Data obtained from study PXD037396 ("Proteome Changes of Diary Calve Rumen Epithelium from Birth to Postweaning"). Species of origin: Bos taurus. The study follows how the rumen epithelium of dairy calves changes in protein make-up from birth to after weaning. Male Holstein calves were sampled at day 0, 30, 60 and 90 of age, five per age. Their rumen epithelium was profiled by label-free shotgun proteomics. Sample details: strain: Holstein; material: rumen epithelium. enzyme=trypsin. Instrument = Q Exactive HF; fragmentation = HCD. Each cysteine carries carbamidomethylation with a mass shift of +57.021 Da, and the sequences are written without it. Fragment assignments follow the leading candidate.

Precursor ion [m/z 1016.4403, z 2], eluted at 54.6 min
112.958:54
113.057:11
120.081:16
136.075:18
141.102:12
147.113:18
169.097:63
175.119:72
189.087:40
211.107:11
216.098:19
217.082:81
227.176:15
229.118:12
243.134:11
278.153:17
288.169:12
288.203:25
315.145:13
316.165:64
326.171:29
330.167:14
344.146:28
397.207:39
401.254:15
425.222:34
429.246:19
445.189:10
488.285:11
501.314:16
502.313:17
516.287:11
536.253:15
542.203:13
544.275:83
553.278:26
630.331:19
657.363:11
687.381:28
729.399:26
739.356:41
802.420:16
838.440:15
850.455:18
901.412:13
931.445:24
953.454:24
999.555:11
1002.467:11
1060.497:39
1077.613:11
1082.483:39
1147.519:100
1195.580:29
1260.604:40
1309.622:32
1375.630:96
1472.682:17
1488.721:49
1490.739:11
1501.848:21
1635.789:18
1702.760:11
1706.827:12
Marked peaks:
| m/z | ion |
|---|---|
| 147.11 | y1 |
| 278.15 | y2 |
| 425.22 | y3 |
| 553.28 | y4 |
| 739.36 | y5 |
| 838.44 | y6 |
| 953.45 | y7 |
| 1082.48 | y8 |
| 1195.58 | y9 |
| 1309.62 | y10 |
| 1472.68 | y11 |
| 1702.76 | y13 |
| 217.08 | b2 |
| 330.17 | b3 |
| 445.19 | b4 |
| 536.25 | y4-NH3 |
| 542.20 | b5-H2O |
| 189.09 | a2 |
| 344.15 | int. LDD |
| 120.08 | imm. F |
| 136.08 | imm. Y |
Best match: SELDDYNLEDVWQFMK
How sure: 0.90
Theoretical neutral mass: 2030.8932 Da
Precursor mass error: -13.3 ppm
Bond coverage: 14 of 15
From protein: Collagen alpha-1(XVII) chain (COL17A1, A6QPB3)
Neutral mass: 2030.866 Da
Residues whose order the peaks leave open: S1-E2